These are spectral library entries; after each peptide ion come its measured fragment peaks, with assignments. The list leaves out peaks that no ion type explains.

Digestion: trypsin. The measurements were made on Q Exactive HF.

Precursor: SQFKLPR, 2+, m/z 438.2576
175.119 -- 426 "y(1)"
199.071 -- 116 "b(2)-NH3"
216.098 -- 695 "b(2)"
272.172 -- 201 "y(2)"
385.256 -- 244 "y(3)"
513.351 -- 453 "y(4)"
660.419 -- 999 "y(5)"
Conf.: 98%